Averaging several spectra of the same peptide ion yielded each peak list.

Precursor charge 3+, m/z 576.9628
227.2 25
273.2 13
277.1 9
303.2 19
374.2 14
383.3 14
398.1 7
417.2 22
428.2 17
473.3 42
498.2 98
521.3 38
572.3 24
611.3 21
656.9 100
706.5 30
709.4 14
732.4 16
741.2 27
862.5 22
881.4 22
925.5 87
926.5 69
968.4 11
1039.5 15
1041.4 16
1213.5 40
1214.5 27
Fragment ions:
  303.2 y3
  473.3 y5
  572.3 y6
  709.4 y7
  881.4 y9
  1041.4 y10
  521.3 y10++
  1213.5 y12
  656.9 y13++
  706.5 y14++
  417.2 b4
  398.1 y4-H2O
  498.2 b5-H2O or y15-H2O+++
  1214.5 y12 iso1
Peptide call: AFVVVGDC(cam)DGHVGLGVK
How sure: 0.99
Modifications: carbamidomethylation on C8; Monoisotopic mass: 1727.8665 Da; Explained intensity: 58%; Stretches of unproven order: A1-V3, G6-D7, D9-G10, G13-L14, G15-K17

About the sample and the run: The material is from Zea mays. Spectra were acquired by HCD fragmentation. Fragment tolerance: 0.5 m/z.